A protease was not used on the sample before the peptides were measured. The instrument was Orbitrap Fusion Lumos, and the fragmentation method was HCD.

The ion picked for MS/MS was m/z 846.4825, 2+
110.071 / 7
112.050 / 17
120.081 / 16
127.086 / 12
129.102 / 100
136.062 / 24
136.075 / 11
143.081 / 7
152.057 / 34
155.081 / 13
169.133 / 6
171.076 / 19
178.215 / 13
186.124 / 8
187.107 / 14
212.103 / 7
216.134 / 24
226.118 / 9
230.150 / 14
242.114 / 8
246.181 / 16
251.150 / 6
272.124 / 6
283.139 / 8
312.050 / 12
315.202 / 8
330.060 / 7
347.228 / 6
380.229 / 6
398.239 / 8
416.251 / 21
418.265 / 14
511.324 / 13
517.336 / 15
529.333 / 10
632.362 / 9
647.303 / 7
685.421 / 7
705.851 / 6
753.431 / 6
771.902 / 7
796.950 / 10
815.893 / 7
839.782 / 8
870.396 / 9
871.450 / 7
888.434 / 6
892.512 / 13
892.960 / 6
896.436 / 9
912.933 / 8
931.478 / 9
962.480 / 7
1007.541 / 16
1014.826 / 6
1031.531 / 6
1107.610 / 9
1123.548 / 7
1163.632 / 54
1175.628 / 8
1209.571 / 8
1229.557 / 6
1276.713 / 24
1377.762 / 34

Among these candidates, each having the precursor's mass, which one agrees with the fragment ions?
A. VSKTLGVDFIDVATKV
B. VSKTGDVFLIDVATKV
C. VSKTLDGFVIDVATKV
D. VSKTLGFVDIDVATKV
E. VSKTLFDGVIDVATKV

It's A: VSKTLGVDFIDVATKV. Matching the b and y ions to the spectrum gives 18 for A, 13 for B, 15 for C, 15 for D and 15 for E.

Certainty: 99%
Interpreted peaks:
* 120.081 = Imm-F
* 187.107 = b2
* 246.181 = y2
* 272.124 = int(GVD)
* 315.202 = b3
* 347.228 = y3
* 398.239 = b4-H2O
* 416.251 = b4
* 418.265 = y4
* 511.324 = b5-H2O
* 517.336 = y5
* 529.333 = b5
* 632.362 = y6
* 685.421 = b7
* 753.431 = y14 2+
* 796.950 = y15 2+
* 892.512 = y8
* 1007.541 = y9
* 1163.632 = y11
* 1175.628 = b11
* 1276.713 = y12
* 1377.762 = y13